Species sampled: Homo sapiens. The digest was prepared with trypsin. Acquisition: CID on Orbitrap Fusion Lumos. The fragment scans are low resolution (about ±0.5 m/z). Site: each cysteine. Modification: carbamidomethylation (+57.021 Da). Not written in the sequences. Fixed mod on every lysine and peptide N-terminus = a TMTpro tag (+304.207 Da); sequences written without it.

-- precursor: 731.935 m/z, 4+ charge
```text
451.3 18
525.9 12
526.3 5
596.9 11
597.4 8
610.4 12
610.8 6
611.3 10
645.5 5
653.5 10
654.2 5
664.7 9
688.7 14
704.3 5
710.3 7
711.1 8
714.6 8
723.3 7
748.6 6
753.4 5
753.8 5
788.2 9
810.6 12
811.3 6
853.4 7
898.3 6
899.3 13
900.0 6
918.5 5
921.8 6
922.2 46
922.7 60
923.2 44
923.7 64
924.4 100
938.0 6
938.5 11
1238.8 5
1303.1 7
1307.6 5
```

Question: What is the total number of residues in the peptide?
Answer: Length: 19 residues.

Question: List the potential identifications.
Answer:
1) AKLEAAIAEAEERGELALK [99%]

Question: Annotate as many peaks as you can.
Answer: 451.3 y1; 748.6 y4; 610.4 y8++; 710.3 y10++; 810.6 y12++; 938.5 y15++; 921.8 b3; 525.9 b4++; 596.9 b6++; 653.5 b7++; 753.4 b9++; 853.4 b11++; 664.7 b13+++

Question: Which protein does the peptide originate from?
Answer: Keratin, type II cytoskeletal 7 (KRT7, P08729), residues 330 to 348.

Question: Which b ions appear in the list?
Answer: b3, b4, b6, b7, b9, b11 and b13.